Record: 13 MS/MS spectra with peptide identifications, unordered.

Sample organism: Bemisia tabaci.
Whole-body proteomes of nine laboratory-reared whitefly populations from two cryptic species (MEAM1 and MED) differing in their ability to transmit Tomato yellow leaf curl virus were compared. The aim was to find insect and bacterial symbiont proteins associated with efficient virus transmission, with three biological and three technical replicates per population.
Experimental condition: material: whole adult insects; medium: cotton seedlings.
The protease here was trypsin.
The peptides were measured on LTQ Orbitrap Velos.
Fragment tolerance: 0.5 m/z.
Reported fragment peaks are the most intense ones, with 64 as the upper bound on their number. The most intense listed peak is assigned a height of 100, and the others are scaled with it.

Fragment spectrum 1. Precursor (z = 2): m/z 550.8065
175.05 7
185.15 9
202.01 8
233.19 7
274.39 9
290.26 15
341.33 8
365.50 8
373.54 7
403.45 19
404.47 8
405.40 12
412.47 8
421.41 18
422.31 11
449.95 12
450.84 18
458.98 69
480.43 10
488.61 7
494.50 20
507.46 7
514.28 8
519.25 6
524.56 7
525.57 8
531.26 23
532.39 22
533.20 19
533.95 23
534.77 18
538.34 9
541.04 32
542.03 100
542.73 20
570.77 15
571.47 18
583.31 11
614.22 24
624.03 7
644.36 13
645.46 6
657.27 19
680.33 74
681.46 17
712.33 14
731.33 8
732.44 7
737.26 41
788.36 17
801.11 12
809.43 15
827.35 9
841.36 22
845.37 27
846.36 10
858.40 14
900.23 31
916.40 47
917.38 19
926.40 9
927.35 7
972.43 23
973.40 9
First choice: IAAGGSIQEVR 99%
Annotation: 175.05 -> y1, 185.15 -> b2, 274.39 -> y2, 458.98 -> y9^2, 494.50 -> y10^2, 514.28 -> y4-NH3, 531.26 -> y4, 542.03 -> precursor-H2O^2, 644.36 -> y5, 645.46 -> y5 iso1, 680.33 -> b8-H2O, 681.46 -> b8-H2O iso1, 731.33 -> y6, 788.36 -> y7, 809.43 -> b9-H2O, 827.35 -> b9, 845.37 -> y8, 846.36 -> y8 iso1, 916.40 -> y9, 917.38 -> y9 iso1, 926.40 -> b10, 927.35 -> b10 iso1

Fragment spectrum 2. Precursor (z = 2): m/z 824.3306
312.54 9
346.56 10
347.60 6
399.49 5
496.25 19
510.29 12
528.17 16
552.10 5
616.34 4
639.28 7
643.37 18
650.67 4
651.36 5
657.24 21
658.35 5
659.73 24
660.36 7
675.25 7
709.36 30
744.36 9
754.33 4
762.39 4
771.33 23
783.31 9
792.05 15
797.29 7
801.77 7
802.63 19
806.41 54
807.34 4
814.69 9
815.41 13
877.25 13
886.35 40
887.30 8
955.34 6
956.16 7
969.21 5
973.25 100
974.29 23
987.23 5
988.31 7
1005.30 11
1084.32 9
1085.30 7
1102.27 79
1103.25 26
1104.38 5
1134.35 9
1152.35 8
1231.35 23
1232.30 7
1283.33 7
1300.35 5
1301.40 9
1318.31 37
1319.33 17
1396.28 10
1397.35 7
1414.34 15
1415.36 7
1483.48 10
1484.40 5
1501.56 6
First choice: ETVSEESDQM[Oxidation]C[Methylthio]LSK 99%
Annotation: 496.25 -> y4, 528.17 -> b5-H2O, 616.34 -> y10^2, 643.37 -> y5, 650.67 -> y11-H2O^2, 657.24 -> b6-H2O, 658.35 -> b6-H2O iso1, 659.73 -> y11^2, 675.25 -> b6, 709.36 -> y12^2, 744.36 -> b7-H2O, 754.33 -> y6-NH3, 762.39 -> b7, 771.33 -> y6, 815.41 -> precursor-H2O^2, 877.25 -> b8, 886.35 -> y7, 887.30 -> y7 iso1, 955.34 -> y8-H2O, 956.16 -> y8-NH3, 973.25 -> y8, 974.29 -> y8 iso1, 987.23 -> b9-H2O, 988.31 -> b9-NH3, 1005.30 -> b9, 1084.32 -> y9-H2O, 1102.27 -> y9, 1103.25 -> y9 iso1, 1134.35 -> b10-H2O, 1152.35 -> b10, 1231.35 -> y10, 1232.30 -> y10 iso1, 1283.33 -> b11-H2O, 1300.35 -> y11-H2O, 1301.40 -> b11, 1318.31 -> y11, 1319.33 -> y11 iso1, 1396.28 -> b12-H2O, 1414.34 -> b12, 1415.36 -> b12 iso1, 1483.48 -> b13-H2O

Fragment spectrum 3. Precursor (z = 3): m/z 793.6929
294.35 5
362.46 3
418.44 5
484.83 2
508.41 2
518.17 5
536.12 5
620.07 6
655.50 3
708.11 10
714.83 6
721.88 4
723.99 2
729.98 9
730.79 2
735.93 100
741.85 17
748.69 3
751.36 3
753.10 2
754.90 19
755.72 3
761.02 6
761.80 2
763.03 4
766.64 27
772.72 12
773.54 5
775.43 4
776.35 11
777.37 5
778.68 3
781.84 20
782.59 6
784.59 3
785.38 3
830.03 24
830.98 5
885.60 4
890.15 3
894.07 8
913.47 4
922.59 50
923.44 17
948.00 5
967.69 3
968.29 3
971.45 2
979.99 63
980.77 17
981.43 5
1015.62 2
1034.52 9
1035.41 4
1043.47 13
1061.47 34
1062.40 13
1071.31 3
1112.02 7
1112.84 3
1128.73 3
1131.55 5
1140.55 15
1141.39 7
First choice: VGTYDGQSEVEFVSTDQKDM[Oxidation]K 99%
Annotation: 536.12 -> b5, 708.11 -> y18^3, 721.88 -> y12^2, 735.93 -> y19-H2O^3, 741.85 -> y19^3, 830.03 -> y14^2, 894.07 -> y15^2, 922.59 -> y16^2, 968.29 -> y8, 979.99 -> y17^2, 1034.52 -> b19-H2O^2, 1043.47 -> b19^2, 1061.47 -> y18^2, 1112.02 -> y19^2, 1140.55 -> y20^2

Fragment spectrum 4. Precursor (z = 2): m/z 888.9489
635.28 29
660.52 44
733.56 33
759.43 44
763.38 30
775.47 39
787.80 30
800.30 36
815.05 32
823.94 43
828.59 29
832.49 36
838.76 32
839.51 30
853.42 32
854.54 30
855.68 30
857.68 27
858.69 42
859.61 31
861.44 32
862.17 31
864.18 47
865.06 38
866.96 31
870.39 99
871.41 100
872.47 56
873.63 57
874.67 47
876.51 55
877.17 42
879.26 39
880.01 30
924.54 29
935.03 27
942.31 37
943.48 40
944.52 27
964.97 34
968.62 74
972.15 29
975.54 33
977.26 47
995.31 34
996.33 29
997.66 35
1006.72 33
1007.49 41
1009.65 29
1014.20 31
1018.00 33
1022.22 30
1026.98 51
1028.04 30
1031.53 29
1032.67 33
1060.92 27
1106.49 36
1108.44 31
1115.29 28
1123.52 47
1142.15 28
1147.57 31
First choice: DLILTDETLQEIMSR 90%
Annotation: 635.28 -> y5, 763.38 -> y6, 800.30 -> b7, 876.51 -> y7, 880.01 -> precursor-H2O^2, 977.26 -> y8, 1106.49 -> y9

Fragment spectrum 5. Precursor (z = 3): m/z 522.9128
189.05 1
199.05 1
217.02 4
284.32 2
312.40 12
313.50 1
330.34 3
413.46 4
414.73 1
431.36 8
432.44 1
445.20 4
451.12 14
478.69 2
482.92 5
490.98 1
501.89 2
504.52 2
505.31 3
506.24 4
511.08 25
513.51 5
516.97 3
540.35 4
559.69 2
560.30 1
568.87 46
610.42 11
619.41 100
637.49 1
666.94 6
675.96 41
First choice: DTITGDDKSQTETR 90%
Annotation: 217.02 -> b2, 330.34 -> b3, 431.36 -> b4, 432.44 -> b4 iso1, 451.12 -> y12^3, 482.92 -> y8^2, 506.24 -> y4, 540.35 -> y9^2, 568.87 -> y10^2, 610.42 -> y11-H2O^2, 619.41 -> y11^2, 666.94 -> y12-H2O^2, 675.96 -> y12^2

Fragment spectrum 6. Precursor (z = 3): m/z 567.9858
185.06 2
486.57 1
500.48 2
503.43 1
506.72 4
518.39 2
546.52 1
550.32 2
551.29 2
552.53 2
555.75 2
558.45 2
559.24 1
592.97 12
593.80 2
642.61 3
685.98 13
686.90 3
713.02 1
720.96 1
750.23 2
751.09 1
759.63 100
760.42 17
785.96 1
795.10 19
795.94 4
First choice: IAFSVPVKELQDIDK 99%
Annotation: 185.06 -> b2, 506.72 -> y13^3, 592.97 -> y10^2, 642.61 -> y11^2, 685.98 -> y12^2, 759.63 -> y13^2, 795.10 -> y14^2

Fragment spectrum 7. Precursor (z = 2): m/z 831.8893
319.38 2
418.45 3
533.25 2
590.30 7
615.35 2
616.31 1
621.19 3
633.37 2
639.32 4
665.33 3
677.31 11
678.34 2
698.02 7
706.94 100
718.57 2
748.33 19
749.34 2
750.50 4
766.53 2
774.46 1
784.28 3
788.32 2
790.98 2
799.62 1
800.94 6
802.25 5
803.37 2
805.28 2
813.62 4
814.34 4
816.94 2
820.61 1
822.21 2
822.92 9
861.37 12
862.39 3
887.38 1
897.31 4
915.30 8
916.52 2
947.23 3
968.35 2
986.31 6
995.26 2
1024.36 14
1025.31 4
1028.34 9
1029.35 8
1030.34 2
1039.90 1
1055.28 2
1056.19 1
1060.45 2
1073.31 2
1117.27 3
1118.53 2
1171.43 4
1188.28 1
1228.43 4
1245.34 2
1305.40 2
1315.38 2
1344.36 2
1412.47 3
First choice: YSPSGFYIASGDVSGR 99%
Annotation: 590.30 -> y6, 621.19 -> b6-H2O, 639.32 -> b6, 677.31 -> y7, 678.34 -> y7 iso1, 706.94 -> y14^2, 748.33 -> y8, 749.34 -> y8 iso1, 750.50 -> y15^2, 784.28 -> b7-H2O, 802.25 -> b7, 803.37 -> b7 iso1, 822.92 -> precursor-H2O^2, 861.37 -> y9, 862.39 -> y9 iso1, 897.31 -> b8-H2O, 915.30 -> b8, 968.35 -> b9-H2O, 986.31 -> b9, 1024.36 -> y10, 1025.31 -> y10 iso1, 1055.28 -> b10-H2O, 1056.19 -> b10-H2O iso1, 1073.31 -> b10, 1171.43 -> y11, 1412.47 -> y14

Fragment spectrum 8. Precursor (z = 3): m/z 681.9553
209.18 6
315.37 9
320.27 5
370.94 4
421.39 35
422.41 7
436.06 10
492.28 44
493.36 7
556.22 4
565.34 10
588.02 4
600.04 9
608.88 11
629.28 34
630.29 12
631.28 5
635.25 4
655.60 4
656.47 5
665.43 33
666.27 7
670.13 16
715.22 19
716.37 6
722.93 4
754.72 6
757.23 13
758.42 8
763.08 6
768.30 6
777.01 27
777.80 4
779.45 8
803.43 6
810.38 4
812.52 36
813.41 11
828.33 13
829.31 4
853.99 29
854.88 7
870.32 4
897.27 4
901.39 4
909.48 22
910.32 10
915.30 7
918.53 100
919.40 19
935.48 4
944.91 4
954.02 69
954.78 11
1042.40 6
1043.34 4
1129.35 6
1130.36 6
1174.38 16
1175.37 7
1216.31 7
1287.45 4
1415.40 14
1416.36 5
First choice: HAEC[Methylthio]LDLSSGDLQHAPC[Methylthio]R 99%
Annotation: 209.18 -> b2, 315.37 -> y5^2, 421.39 -> y3, 422.41 -> y3 iso1, 436.06 -> y7^2, 492.28 -> y4, 493.36 -> y4 iso1, 556.22 -> y10-H2O^2, 565.34 -> y10^2, 588.02 -> b11^2, 600.04 -> b5 or y11-H2O^2, 608.88 -> y11^2, 629.28 -> y5, 630.29 -> y5 iso1, 635.25 -> b12-H2O^2, 656.47 -> y12-H2O^2, 665.43 -> y12^2, 715.22 -> b6, 716.37 -> b6 iso1, 722.93 -> y13^2, 757.23 -> y6, 777.01 -> b14^2, 779.45 -> y14^2, 803.43 -> b15-H2O^2, 810.38 -> b7-H2O, 812.52 -> b15^2, 828.33 -> b7, 829.31 -> b7 iso1, 853.99 -> y15^2, 870.32 -> y7, 897.27 -> b8-H2O, 909.48 -> y16-H2O^2, 915.30 -> b8, 918.53 -> y16^2, 935.48 -> b17^2, 944.91 -> y17-H2O^2, 954.02 -> y17^2, 1042.40 -> y9, 1043.34 -> y9 iso1, 1129.35 -> y10, 1174.38 -> b11, 1175.37 -> b11 iso1, 1216.31 -> y11, 1287.45 -> b12, 1415.40 -> b13, 1416.36 -> b13 iso1

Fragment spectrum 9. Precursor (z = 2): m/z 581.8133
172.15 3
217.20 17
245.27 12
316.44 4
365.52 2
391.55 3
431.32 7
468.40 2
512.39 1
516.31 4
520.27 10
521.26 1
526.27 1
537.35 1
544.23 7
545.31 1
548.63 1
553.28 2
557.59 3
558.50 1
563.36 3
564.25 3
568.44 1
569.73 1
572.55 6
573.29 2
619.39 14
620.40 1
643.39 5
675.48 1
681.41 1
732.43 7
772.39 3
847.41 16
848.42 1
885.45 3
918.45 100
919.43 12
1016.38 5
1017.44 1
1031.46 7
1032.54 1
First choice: MIADLVELMK 99%
Annotation: 217.20 -> a2, 245.27 -> b2, 431.32 -> b4, 520.27 -> y4, 521.26 -> y4 iso1, 526.27 -> b5-H2O, 544.23 -> b5, 545.31 -> b5 iso1, 619.39 -> y5, 620.40 -> y5 iso1, 643.39 -> b6, 732.43 -> y6, 772.39 -> b7, 847.41 -> y7, 848.42 -> y7 iso1, 885.45 -> b8, 918.45 -> y8, 919.43 -> y8 iso1, 1016.38 -> b9, 1017.44 -> b9 iso1, 1031.46 -> y9, 1032.54 -> y9 iso1

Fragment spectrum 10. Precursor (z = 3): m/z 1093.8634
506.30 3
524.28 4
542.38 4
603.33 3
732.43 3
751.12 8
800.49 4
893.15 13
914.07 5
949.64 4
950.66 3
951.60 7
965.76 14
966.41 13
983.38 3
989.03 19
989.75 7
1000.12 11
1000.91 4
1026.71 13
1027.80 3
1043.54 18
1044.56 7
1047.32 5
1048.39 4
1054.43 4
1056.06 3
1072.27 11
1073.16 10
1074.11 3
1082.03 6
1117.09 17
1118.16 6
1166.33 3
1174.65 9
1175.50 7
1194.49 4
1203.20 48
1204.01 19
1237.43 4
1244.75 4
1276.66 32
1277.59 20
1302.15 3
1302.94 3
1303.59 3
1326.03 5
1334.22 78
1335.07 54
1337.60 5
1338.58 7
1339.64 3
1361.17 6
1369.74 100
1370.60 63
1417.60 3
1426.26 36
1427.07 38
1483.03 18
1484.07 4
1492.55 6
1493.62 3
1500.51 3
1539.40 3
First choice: TTILLADM[Oxidation]GDFSTINAVYSENFKEPYPAR 99%
Annotation: 506.30 -> y4, 542.38 -> b5, 603.33 -> y5, 732.43 -> y6, 800.49 -> y13^2, 893.15 -> y15^2, 949.64 -> y16^2, 989.03 -> y26^3, 1000.12 -> y17^2, 1026.71 -> y27^3, 1043.54 -> y18^2, 1117.09 -> y19^2, 1174.65 -> y20^2, 1194.49 -> b11, 1203.20 -> y21^2, 1276.66 -> y22^2, 1334.22 -> y23^2, 1337.60 -> y11, 1369.74 -> y24^2, 1426.26 -> y25^2, 1483.03 -> y26^2, 1539.40 -> y27^2

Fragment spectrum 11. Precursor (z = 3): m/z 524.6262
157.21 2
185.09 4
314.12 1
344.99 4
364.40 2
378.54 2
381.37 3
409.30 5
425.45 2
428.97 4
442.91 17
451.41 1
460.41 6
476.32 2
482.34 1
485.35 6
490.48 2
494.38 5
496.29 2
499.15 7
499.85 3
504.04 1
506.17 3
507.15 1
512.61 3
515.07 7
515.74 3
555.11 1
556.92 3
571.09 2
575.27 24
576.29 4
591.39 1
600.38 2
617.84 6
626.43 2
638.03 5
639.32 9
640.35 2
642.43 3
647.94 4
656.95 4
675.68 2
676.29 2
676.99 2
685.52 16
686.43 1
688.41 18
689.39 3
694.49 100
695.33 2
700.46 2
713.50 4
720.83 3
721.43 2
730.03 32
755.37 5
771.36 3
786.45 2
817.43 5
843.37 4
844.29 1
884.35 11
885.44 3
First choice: IAPSSGLEELFRPR 90%
Annotation: 185.09 -> b2, 442.91 -> b9^2, 575.27 -> y4, 576.29 -> y4 iso1, 685.52 -> y12-H2O^2, 688.41 -> y5, 689.39 -> y5 iso1, 694.49 -> y12^2, 730.03 -> y13^2, 755.37 -> b8, 817.43 -> y6, 884.35 -> b9, 885.44 -> b9 iso1

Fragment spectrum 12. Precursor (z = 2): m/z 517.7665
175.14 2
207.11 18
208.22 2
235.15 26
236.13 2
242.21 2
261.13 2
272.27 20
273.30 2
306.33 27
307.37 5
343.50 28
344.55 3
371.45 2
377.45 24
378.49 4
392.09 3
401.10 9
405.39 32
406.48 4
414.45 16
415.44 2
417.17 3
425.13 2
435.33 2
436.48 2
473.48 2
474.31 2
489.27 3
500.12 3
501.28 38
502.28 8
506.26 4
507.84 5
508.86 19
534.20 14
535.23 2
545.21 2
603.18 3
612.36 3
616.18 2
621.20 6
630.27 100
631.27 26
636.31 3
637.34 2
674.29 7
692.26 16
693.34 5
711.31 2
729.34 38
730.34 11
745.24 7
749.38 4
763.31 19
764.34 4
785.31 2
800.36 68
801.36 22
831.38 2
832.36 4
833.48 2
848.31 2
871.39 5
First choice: YAAVESAAPR 99%
Annotation: 175.14 -> y1, 207.11 -> a2, 235.15 -> b2, 272.27 -> y2, 306.33 -> b3, 401.10 -> y8^2, 405.39 -> b4, 406.48 -> b4 iso1, 414.45 -> y4, 415.44 -> y4 iso1, 501.28 -> y5, 502.28 -> y5 iso1, 506.26 -> a5, 508.86 -> precursor-H2O^2, 534.20 -> b5, 535.23 -> b5 iso1, 603.18 -> b6-H2O, 612.36 -> y6-H2O, 621.20 -> b6, 630.27 -> y6, 631.27 -> y6 iso1, 674.29 -> b7-H2O, 692.26 -> b7, 693.34 -> b7 iso1, 711.31 -> y7-H2O, 729.34 -> y7, 730.34 -> y7 iso1, 745.24 -> b8-H2O, 763.31 -> b8, 764.34 -> b8 iso1, 800.36 -> y8, 801.36 -> y8 iso1, 871.39 -> y9

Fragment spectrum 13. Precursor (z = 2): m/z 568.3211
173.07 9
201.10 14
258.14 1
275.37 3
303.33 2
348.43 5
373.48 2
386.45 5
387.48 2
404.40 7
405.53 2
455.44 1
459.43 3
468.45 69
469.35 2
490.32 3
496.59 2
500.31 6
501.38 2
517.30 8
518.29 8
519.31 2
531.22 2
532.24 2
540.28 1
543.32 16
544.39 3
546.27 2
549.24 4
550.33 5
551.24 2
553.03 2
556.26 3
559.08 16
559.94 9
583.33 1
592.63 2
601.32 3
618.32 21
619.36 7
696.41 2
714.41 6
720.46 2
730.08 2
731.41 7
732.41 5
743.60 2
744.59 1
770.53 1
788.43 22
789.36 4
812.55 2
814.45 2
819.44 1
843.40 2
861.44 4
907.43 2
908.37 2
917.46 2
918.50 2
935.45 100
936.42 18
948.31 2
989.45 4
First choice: TVFGLTLEQK 99%
Annotation: 173.07 -> a2, 201.10 -> b2, 468.45 -> y8^2, 490.32 -> a5, 517.30 -> y4, 518.29 -> b5, 519.31 -> b5 iso1, 559.08 -> precursor-H2O^2, 618.32 -> y5, 619.36 -> b6, 731.41 -> y6, 732.41 -> b7, 788.43 -> y7, 789.36 -> y7 iso1, 843.40 -> b8-H2O, 861.44 -> b8, 935.45 -> y8, 936.42 -> y8 iso1, 989.45 -> b9